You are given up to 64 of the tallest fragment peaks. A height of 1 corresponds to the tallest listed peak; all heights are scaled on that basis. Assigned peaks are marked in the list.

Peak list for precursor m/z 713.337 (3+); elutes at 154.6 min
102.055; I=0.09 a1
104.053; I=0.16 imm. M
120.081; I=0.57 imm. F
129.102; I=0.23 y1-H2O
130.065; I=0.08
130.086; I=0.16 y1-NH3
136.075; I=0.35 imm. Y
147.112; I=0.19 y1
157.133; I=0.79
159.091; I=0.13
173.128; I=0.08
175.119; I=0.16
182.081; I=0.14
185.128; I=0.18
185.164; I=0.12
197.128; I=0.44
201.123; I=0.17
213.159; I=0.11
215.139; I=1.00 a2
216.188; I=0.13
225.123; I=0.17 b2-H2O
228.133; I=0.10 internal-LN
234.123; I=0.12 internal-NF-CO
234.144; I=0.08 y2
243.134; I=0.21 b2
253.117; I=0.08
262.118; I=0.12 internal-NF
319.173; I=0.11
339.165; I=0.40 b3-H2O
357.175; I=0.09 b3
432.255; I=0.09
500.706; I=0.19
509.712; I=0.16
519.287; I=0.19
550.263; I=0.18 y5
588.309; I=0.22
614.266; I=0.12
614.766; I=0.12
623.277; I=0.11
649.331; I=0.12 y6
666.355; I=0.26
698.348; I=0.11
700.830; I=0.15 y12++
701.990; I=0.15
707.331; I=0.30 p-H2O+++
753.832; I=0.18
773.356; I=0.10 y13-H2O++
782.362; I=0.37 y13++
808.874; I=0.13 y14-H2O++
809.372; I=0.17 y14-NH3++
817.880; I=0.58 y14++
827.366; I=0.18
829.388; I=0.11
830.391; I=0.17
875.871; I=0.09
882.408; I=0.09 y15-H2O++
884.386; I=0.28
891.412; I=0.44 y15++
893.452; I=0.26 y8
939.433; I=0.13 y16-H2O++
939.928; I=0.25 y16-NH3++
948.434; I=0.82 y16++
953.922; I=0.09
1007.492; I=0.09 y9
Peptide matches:
1) ELNFAYLEINPFVMQGSK, carrying a calcium ion in place of two protons (+37.947 Da) at an undetermined site, 90%

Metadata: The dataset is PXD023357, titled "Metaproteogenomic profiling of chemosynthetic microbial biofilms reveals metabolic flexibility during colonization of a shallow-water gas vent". The sample: organism: microbial mat metagenome (Epsilon- and Gammaproteobacteria); material: filamentous microbial biofilm; setting: shallow-water marine gas vent, about 3 m depth; extract: total protein, Laemmli buffer and urea, in-gel trypsin digest; method: label-free nanoLC-MS/MS, C18, Q Exactive HF, data-dependent acquisition. The proteins had been digested by trypsin.